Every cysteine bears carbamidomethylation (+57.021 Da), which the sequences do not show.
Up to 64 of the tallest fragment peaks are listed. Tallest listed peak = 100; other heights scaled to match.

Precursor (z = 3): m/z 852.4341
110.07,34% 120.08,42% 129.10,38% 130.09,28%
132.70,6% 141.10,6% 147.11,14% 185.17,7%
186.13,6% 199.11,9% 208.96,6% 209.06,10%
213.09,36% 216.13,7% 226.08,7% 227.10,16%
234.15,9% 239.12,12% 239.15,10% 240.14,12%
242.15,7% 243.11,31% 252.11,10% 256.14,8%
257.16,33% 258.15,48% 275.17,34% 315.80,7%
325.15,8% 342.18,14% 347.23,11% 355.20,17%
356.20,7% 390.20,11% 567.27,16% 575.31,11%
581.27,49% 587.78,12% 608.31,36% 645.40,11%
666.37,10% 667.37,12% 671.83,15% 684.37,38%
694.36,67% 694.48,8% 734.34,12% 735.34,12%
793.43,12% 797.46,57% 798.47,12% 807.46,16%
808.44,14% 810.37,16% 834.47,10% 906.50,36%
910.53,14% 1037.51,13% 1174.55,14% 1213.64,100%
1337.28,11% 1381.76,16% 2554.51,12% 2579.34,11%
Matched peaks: 147.11 is y1, 275.17 is y2, 390.20 is y3, 608.31 is y5, 810.37 is y7, 1037.51 is y9, 1174.55 is y10, 587.78 is y10^2, 671.83 is y12^2, 256.14 is b2, 684.37 is b6, 797.46 is b7, 910.53 is b8, 1213.64 is b11, 1381.76 is b13, 129.10 is y1-18, 130.09 is y1-17, 257.16 is y2-18, 258.15 is y2-17, 239.12 is b2-17, 666.37 is b6-18, 213.09 is int DP, 252.11 is int HN, 110.07 is imm. H, 120.08 is imm. F
Best candidate: (ac)-GRESVLIISTDPAHNISDAFDQK (confidence 99%)
Modifications: acetylation on the N-terminus
Theoretical neutral mass: 2554.2663 Da
Precursor mass error: +5.5 ppm
Explained intensity: 56%
Bond coverage: 12 of 22
Protein: ATPase GET3 (GET3, O43681)
Location: 64-86
Protein's organism: Homo sapiens

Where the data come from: This sample is of Homo sapiens origin. Cleavage enzyme: trypsin. Peptide fragmentation: HCD.